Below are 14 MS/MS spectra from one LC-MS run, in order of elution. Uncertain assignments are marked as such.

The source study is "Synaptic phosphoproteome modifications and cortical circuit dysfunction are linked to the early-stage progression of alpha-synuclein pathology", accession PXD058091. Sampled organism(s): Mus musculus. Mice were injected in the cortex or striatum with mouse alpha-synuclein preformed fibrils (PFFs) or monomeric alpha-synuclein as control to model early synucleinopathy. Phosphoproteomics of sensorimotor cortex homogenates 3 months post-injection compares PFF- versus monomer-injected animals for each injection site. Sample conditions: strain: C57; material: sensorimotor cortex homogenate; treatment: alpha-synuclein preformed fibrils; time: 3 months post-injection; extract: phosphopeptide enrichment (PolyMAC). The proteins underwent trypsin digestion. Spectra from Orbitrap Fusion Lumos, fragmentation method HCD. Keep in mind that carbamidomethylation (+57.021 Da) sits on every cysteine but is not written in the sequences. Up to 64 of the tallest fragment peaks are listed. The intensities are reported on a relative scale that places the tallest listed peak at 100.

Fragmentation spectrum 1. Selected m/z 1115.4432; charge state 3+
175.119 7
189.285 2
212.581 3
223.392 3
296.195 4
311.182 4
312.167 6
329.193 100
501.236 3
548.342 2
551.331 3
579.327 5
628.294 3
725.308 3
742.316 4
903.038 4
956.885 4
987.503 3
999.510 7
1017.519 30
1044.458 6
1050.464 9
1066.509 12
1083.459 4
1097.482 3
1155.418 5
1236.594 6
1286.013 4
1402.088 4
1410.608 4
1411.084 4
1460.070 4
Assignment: LSLQHTQQNADGQEDGESERNS[Phospho]DGS[Phospho]GDPGR [doubtful, 30%]; alternatively LSLQHTQQNADGQEDGES[Phospho]ERNSDGS[Phospho]GDPGR [doubtful, 20%]; alternatively LSLQHTQQNADGQEDGES[Phospho]ERNS[Phospho]DGSGDPGR [doubtful, 5%]
Peak assignments (best match): 175.119 is y1 | 329.193 is y3 | 501.236 is y5 | 579.327 is b5 | 1236.594 is b11 | 311.182 is y3-H2O | 312.167 is y3-NH3 | 742.316 is y8-H3PO4 | 296.195 is b3-H2O | 551.331 is a5

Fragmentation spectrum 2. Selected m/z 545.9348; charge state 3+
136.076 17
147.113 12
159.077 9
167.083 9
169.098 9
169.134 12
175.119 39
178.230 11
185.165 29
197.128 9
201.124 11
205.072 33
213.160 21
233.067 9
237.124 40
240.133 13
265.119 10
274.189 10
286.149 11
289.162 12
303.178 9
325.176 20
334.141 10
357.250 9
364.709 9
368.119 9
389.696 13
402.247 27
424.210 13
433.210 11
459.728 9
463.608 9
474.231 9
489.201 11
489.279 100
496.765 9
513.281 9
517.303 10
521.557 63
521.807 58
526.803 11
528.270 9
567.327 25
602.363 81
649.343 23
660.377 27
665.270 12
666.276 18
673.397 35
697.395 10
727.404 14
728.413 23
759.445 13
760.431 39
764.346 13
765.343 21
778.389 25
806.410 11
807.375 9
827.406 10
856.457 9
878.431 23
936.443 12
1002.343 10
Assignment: T[Phospho]PRPGSAESALSVQR [leaning, 70%]; alternatively TPRPGS[Phospho]AESALSVQR [doubtful, 30%]
Peak assignments (best match): 175.119 is y1 | 303.178 is y2 | 402.247 is y3 | 489.279 is y4 | 602.363 is y5 | 673.397 is y6 | 760.431 is y7 | 286.149 is y2-NH3 | 649.343 is b7-H3PO4 | 325.176 is b7-H3PO4²⁺ | 778.389 is b8-H3PO4 | 389.696 is b8-H3PO4²⁺ | 433.210 is b9-H3PO4²⁺

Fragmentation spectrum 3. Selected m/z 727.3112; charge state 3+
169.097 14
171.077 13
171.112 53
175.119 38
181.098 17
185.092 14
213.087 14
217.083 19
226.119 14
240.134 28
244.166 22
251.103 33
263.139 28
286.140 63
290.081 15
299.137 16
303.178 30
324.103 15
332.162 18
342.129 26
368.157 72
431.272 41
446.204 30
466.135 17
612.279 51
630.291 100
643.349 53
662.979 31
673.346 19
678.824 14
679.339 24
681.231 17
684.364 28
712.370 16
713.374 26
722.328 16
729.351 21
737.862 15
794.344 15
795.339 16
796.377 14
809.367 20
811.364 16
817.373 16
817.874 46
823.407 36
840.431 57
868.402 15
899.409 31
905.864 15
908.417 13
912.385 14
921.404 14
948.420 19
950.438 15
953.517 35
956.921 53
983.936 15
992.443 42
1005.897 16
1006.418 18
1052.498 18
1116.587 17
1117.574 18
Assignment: VADYCENNYIQS[Phospho]PDKQR [confident, 99%]
Modifications: phosphorylation on S12; Formula: C88H135N26O35PS; Calculated mass: 2178.9041 Da; Share of listed intensity explained: 25%
Peak assignments: 175.119 is y1 | 303.178 is y2 | 431.272 is y3 | 643.349 is y5 | 171.112 is b2 | 286.140 is b3 | 712.370 is y6-H3PO4 | 840.431 is y7-H3PO4 | 953.517 is y8-H3PO4 | 1116.587 is y9-H3PO4 | 817.373 is y13-H3PO4²⁺

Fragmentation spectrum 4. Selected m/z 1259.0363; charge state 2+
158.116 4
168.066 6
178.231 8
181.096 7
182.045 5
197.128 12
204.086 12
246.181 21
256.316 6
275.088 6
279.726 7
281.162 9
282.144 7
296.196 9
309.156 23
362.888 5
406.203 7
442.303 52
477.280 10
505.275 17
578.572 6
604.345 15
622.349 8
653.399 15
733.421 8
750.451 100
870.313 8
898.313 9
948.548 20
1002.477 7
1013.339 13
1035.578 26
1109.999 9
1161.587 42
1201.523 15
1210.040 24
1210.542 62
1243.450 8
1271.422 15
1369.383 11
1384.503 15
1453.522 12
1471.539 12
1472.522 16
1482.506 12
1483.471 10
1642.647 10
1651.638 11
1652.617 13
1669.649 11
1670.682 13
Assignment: S[Phospho]NSQCDSHDEEISPTPPNPVVK [tentative, 55%]; alternatively SNS[Phospho]QCDSHDEEISPTPPNPVVK [doubtful, 20%]; alternatively SNSQCDS[Phospho]HDEEISPTPPNPVVK [doubtful, 15%]
Peak assignments (best match): 246.181 is y2 | 442.303 is y4 | 653.399 is y6 | 750.451 is y7 | 948.548 is y9 | 1035.578 is y10 | 1369.383 is b11 | 733.421 is y7-NH3 | 1109.999 is y20-NH3²⁺ | 898.313 is b8-H3PO4 | 1013.339 is b9-H3PO4 | 1271.422 is b11-H3PO4 | 1384.503 is b12-H3PO4 | 1471.539 is b13-H3PO4 | 1669.649 is b15-H3PO4 | 1210.040 is precursor-H3PO4²⁺ | 197.128 is internal PV | 296.196 is internal PVV | 309.156 is internal PPN | 505.275 is internal PPNPV | 604.345 is internal PPNPVV | 1210.542 is precursor-H3PO4²⁺ 13C

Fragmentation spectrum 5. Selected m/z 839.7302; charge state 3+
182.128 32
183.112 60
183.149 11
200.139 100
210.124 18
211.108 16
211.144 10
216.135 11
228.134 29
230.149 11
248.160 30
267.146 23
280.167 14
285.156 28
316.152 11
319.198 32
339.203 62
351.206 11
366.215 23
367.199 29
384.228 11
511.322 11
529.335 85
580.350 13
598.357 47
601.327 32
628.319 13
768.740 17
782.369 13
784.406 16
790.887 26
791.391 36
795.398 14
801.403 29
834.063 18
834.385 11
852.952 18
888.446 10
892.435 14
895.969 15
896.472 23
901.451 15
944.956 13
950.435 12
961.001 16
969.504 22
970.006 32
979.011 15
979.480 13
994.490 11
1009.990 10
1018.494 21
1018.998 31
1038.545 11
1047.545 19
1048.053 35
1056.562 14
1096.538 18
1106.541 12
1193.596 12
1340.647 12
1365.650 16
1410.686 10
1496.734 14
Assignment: QVGVFSPARS[Phospho]PGTEEAKS[Phospho]PLATK [leaning, 75%]; alternatively QVGVFSPARSPGT[Phospho]EEAKS[Phospho]PLATK [doubtful, 10%]
Peak assignments (best match): 248.160 is y2 | 319.198 is y3 | 529.335 is y5 | 950.435 is y17²⁺ | 228.134 is b2 | 285.156 is b3 | 384.228 is b4 | 230.149 is y2-H2O | 511.322 is y5-H2O | 598.357 is y6-H3PO4 | 901.451 is y17-H3PO4²⁺ | 944.956 is y18-H3PO4²⁺ | 1018.494 is y19-H3PO4²⁺ | 1096.538 is y21-H3PO4²⁺ | 210.124 is b2-H2O | 211.108 is b2-NH3 | 267.146 is b3-H2O | 366.215 is b4-H2O | 367.199 is b4-NH3 | 200.139 is a2 | 834.063 is precursor-NH3³⁺ | 183.149 is internal PL-CO | 211.144 is internal PL | 1018.998 is y19-H3PO4²⁺ 13C

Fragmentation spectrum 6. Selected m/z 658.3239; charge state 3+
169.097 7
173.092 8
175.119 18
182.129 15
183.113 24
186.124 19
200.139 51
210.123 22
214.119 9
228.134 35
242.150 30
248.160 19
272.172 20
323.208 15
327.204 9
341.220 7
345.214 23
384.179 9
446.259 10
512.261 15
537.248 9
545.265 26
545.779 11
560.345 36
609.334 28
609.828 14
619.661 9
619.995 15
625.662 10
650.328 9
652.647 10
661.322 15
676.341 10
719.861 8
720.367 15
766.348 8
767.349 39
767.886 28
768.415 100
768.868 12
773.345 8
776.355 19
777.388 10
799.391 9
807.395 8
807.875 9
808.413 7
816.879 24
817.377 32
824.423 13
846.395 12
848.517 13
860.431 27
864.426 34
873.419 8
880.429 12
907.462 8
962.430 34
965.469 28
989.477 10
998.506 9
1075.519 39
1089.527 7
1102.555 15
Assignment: QVLPSGASHFT[Phospho]PPQTPTK [leaning, 80%]; alternatively QVLPSGAS[Phospho]HFTPPQTPTK [doubtful, 5%]
Peak assignments (best match): 248.160 is y2 | 345.214 is y3 | 446.259 is y4 | 768.415 is y7 | 816.879 is y15²⁺ | 873.419 is y16²⁺ | 228.134 is b2 | 341.220 is b3 | 327.204 is y3-H2O | 767.886 is y15-H3PO4²⁺ | 807.875 is y15-H2O²⁺ | 824.423 is y16-H3PO4²⁺ | 864.426 is y16-H2O²⁺ | 210.123 is b2-H2O | 323.208 is b3-H2O | 860.431 is b9-NH3 | 200.139 is a2 | 625.662 is precursor-H3PO4³⁺ | 652.647 is precursor-NH3³⁺ | 817.377 is y15²⁺ 13C

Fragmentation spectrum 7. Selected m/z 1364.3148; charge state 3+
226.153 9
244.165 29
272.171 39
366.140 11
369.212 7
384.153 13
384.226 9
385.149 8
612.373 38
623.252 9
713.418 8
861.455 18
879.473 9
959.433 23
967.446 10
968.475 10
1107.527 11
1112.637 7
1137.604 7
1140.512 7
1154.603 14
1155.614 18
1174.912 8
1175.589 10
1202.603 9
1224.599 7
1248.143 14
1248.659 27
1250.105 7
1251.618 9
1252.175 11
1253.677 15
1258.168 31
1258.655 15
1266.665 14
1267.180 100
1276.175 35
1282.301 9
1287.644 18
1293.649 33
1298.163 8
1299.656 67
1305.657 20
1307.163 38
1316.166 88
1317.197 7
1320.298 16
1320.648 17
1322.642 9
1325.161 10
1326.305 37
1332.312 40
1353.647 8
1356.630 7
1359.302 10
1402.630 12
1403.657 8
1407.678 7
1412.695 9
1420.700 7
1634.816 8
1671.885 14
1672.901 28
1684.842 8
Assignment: ENSAAPSPGRPQSAS[Phospho]PAKEEQKS[Phospho]ETLVNAQQTPLGTPK [doubtful, 10%]; alternatively ENSAAPS[Phospho]PGRPQSASPAKEEQKS[Phospho]ETLVNAQQTPLGTPK [doubtful, 10%]; alternatively ENSAAPSPGRPQSAS[Phospho]PAKEEQKSET[Phospho]LVNAQQTPLGTPK [doubtful, 5%]; alternatively ENSAAPS[Phospho]PGRPQSASPAKEEQKSET[Phospho]LVNAQQTPLGTPK [doubtful, 5%]
Peak assignments (best match): 244.165 is y2 | 612.373 is y6 | 713.418 is y7 | 1154.603 is y11 | 1253.677 is y12 | 1287.644 is y23²⁺ | 967.446 is b10 | 226.153 is y2-H2O | 384.226 is y4-H2O | 1137.604 is y11-NH3 | 384.153 is b4-H2O | 1155.614 is y11 13C

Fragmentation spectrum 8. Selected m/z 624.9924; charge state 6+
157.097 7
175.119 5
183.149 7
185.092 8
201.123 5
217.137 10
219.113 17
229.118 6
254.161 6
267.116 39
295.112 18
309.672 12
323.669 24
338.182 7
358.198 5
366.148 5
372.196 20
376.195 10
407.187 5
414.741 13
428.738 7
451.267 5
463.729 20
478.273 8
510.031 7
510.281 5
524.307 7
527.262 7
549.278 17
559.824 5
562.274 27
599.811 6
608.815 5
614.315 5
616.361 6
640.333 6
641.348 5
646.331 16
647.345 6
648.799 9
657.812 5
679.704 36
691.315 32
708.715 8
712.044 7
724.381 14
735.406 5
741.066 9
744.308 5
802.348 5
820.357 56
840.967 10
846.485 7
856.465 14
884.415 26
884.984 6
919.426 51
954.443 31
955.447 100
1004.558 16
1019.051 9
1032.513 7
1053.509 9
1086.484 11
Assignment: IAKTPS[Phospho]PPEEPSPLPSPTASPNHTLAPASPAPVRPR [tentative, 45%]; alternatively IAKT[Phospho]PSPPEEPSPLPSPTASPNHTLAPASPAPVRPR [doubtful, 30%]; alternatively IAKTPSPPEEPS[Phospho]PLPSPTASPNHTLAPASPAPVRPR [doubtful, 10%]
Peak assignments (best match): 175.119 is y1 | 524.307 is y10²⁺ | 559.824 is y11²⁺ | 616.361 is y12²⁺ | 840.967 is y16²⁺ | 1019.051 is y20²⁺ | 679.704 is y20³⁺ | 708.715 is y21³⁺ | 741.066 is y22³⁺ | 254.161 is y2-H2O | 608.815 is b12-H3PO4²⁺ | 648.799 is b12-H2O²⁺
Probable co-eluting peptide: YMACCLLYR, 2+, precursor 625.28. Ions: 295.112 is b2 | 338.182 is y2 | 366.148 is b3 | 451.267 is y3 | 724.381 is y5 | 884.415 is y6 | 955.447 is y7 | 1086.484 is y8

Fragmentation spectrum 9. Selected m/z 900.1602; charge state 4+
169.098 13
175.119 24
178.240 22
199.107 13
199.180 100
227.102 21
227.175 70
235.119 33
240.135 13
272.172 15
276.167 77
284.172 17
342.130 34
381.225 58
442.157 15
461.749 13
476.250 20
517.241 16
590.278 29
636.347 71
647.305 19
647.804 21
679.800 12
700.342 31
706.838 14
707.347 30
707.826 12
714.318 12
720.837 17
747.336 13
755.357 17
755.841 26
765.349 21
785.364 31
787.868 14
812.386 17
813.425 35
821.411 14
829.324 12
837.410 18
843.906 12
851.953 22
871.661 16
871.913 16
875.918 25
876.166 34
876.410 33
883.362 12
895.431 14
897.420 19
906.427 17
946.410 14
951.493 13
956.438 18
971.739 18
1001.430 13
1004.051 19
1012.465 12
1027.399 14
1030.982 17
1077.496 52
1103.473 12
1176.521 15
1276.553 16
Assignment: FRT[Phospho]PSELHNDNFSLSTIAEGSHPNDDPSAPHK [tentative, 60%]; alternatively FRTPS[Phospho]ELHNDNFSLSTIAEGSHPNDDPSAPHK [doubtful, 30%]
Peak assignments (best match): 284.172 is y2 | 381.225 is y3 | 636.347 is y6 | 1077.496 is y10 | 747.336 is b19³⁺ | 700.342 is b6-H3PO4 | 813.425 is b7-H3PO4 | 590.278 is b10-H3PO4²⁺ | 647.305 is b11-H3PO4²⁺ | 720.837 is b12-H3PO4²⁺ | 442.157 is internal PNDD | 647.804 is b11-H3PO4²⁺ 13C

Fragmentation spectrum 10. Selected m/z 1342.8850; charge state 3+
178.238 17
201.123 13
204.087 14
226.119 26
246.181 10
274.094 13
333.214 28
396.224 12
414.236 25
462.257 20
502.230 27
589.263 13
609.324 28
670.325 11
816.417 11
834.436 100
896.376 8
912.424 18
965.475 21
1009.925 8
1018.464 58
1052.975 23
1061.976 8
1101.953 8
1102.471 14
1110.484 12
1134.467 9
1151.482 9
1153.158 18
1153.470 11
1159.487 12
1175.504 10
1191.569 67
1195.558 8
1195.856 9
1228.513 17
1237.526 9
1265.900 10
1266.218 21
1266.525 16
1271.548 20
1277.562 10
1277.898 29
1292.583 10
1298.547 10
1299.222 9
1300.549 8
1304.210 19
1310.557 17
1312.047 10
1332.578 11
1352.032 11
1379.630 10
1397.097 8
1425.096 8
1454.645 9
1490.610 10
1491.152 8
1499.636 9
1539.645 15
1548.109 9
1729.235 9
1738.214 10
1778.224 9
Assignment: DLKGPSS[Phospho]QEDESGGLEDS[Phospho]PDRGACSTPEMPQFESVK [tentative, 40%]; alternatively DLKGPS[Phospho]SQEDESGGLEDS[Phospho]PDRGACSTPEMPQFESVK [doubtful, 25%]; alternatively DLKGPSSQEDES[Phospho]GGLEDS[Phospho]PDRGACSTPEMPQFESVK [doubtful, 20%]
Peak assignments (best match): 246.181 is y2 | 333.214 is y3 | 462.257 is y4 | 609.324 is y5 | 834.436 is y7 | 965.475 is y8 | 1191.569 is y10 | 912.424 is y16²⁺ | 1018.464 is y18²⁺ | 1101.953 is y19²⁺ | 1159.487 is y20²⁺ | 414.236 is b4 | 816.417 is y7-H2O | 1052.975 is y19-H3PO4²⁺ | 1110.484 is y20-H3PO4²⁺ | 1271.548 is y22-H2O²⁺ | 1300.549 is y23-NH3²⁺ | 396.224 is b4-H2O | 1548.109 is b29-H3PO4²⁺ | 201.123 is a2 | 226.119 is internal PQ | 502.230 is internal PQFE | 589.263 is internal PQFES

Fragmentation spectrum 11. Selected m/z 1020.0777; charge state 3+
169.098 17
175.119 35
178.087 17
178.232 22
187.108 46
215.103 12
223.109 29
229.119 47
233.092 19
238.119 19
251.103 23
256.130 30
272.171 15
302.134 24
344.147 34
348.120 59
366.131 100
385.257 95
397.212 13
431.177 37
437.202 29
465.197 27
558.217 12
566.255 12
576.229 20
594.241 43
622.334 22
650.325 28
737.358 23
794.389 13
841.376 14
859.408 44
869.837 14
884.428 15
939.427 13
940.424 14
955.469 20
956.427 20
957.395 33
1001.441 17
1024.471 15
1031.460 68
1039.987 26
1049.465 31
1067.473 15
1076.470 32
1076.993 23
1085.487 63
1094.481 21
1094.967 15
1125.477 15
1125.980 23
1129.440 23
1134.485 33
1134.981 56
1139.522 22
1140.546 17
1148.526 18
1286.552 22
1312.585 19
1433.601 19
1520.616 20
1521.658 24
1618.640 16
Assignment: YSDVEVPASVTGHSFAS[Phospho]DGDSGTCS[Phospho]PLR [tentative, 60%]; alternatively YSDVEVPASVTGHSFAS[Phospho]DGDSGT[Phospho]CSPLR [doubtful, 15%]; alternatively YSDVEVPASVTGHS[Phospho]FASDGDSGTCS[Phospho]PLR [doubtful, 5%]
Peak assignments (best match): 175.119 is y1 | 385.257 is y3 | 957.395 is y8 | 1129.440 is y10 | 251.103 is b2 | 366.131 is b3 | 465.197 is b4 | 594.241 is b5 | 859.408 is y8-H3PO4 | 1031.460 is y10-H3PO4 | 1618.640 is y15-H3PO4 | 1134.485 is y22-H3PO4²⁺ | 233.092 is b2-H2O | 348.120 is b3-H2O | 576.229 is b5-H2O | 223.109 is a2 | 437.202 is a4 | 238.119 is internal PAS-H2O | 256.130 is internal PAS | 302.134 is internal SDV | 344.147 is internal DVE | 431.177 is internal SDVE | 1134.981 is y22-H3PO4²⁺ 13C

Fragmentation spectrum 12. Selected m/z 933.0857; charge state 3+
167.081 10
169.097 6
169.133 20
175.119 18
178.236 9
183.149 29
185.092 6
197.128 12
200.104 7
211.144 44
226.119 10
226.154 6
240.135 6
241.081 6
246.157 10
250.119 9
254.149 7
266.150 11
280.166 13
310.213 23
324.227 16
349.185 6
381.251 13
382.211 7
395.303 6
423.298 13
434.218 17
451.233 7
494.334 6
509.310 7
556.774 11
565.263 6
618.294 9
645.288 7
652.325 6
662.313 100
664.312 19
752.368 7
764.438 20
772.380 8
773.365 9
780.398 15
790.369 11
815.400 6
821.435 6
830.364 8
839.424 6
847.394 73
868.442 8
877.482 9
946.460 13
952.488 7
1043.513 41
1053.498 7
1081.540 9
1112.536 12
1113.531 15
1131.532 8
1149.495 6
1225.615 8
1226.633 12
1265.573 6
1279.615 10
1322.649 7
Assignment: IPIVAQNSEEES[Phospho]PLS[Phospho]PVGQPMGMAR [fairly confident, 90%]; alternatively IPIVAQNS[Phospho]EEESPLS[Phospho]PVGQPMGMAR [doubtful, 5%]
Modifications: phosphorylation on S12 and phosphorylation on S15; Formula: C112H187N31O44P2S2; Calculated mass: 2796.2265 Da; Share of listed intensity explained: 67%
Peak assignments (best match): 175.119 is y1 | 246.157 is y2 | 434.218 is y4 | 565.263 is y5 | 662.313 is y6 | 790.369 is y7 | 847.394 is y8 | 946.460 is y9 | 1043.513 is y10 | 211.144 is b2 | 324.227 is b3 | 423.298 is b4 | 494.334 is b5 | 645.288 is y6-NH3 | 830.364 is y8-NH3 | 1112.536 is y11-H3PO4 | 556.774 is y11-H3PO4²⁺ | 1225.615 is y12-H3PO4 | 1279.615 is b12-H3PO4 | 183.149 is a2 | 395.303 is a4 | 169.133 is internal PV-CO | 197.128 is internal PV | 200.104 is internal AQ | 226.119 is internal QP | 254.149 is internal PVG | 310.213 is internal PIV | 381.251 is internal PIVA | 382.211 is internal PVGQ | 509.310 is internal PIVAQ | 1113.531 is y11-H3PO4 13C

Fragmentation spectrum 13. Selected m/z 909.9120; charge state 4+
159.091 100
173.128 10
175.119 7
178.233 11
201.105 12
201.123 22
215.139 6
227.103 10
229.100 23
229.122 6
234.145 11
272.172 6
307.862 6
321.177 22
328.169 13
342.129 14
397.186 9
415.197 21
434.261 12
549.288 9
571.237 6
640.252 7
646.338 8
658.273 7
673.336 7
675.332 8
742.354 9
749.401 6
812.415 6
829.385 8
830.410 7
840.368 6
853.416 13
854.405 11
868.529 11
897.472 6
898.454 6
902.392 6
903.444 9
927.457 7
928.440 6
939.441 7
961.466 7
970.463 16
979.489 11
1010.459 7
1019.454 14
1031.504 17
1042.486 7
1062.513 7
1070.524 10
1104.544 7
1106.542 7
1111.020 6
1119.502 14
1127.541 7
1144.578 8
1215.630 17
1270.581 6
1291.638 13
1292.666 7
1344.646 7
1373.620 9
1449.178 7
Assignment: DLWPMVSPEDTQSLSFSEES[Phospho]PSKETSLDISSK [leaning, 65%]; alternatively DLWPMVSPEDTQSLSFS[Phospho]EESPSKETSLDISSK [doubtful, 25%]
Peak assignments (best match): 234.145 is y2 | 321.177 is y3 | 434.261 is y4 | 549.288 is y5 | 749.401 is y7 | 979.489 is y9 | 646.338 is y12²⁺ | 902.392 is y16²⁺ | 1019.454 is y18²⁺ | 1119.502 is y20²⁺ | 229.122 is b2 | 415.197 is b3 | 742.354 is b6 | 829.385 is b7 | 961.466 is y9-H2O | 853.416 is y16-H3PO4²⁺ | 970.463 is y18-H3PO4²⁺ | 1010.459 is y18-H2O²⁺ | 1070.524 is y20-H3PO4²⁺ | 397.186 is b3-H2O | 201.123 is a2 | 201.105 is internal PM-CO | 227.103 is internal PE | 229.100 is internal PM | 328.169 is internal PMV | 342.129 is internal PED | 571.237 is internal PEDTQ | 159.091 is immonium W

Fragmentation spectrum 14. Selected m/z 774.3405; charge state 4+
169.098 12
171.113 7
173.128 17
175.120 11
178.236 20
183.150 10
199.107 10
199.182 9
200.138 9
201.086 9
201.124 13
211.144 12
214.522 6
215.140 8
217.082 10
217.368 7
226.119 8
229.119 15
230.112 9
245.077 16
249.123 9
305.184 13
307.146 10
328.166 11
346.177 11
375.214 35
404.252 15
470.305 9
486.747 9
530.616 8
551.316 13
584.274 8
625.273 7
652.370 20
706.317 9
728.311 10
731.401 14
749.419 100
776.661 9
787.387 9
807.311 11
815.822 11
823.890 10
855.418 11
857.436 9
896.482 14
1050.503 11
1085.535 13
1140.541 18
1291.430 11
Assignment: MKESETFS[Phospho]DSS[Phospho]PIEIIDEFPTFVSAK [doubtful, 30%]; alternatively MKESETFSDS[Phospho]S[Phospho]PIEIIDEFPTFVSAK [doubtful, 30%]; alternatively MKES[Phospho]ETFSDSS[Phospho]PIEIIDEFPTFVSAK [doubtful, 10%]; alternatively MKESETFS[Phospho]DS[Phospho]SPIEIIDEFPTFVSAK [doubtful, 5%]
Peak assignments (best match): 305.184 is y3 | 404.252 is y4 | 551.316 is y5 | 652.370 is y6 | 749.419 is y7 | 375.214 is y7²⁺ | 896.482 is y8 | 1140.541 is y10 | 706.317 is b6 | 200.138 is y2-H2O | 201.124 is y2-NH3 | 731.401 is y7-H2O | 1291.430 is b11-H3PO4 | 815.822 is b14-H3PO4²⁺ | 171.113 is internal PT-CO | 183.150 is internal PI-CO | 199.107 is internal PT | 211.144 is internal PI | 217.082 is internal ES | 229.119 is internal ID | 245.077 is internal DE | 249.123 is internal TF | 328.166 is internal FPT-H2O | 346.177 is internal FPT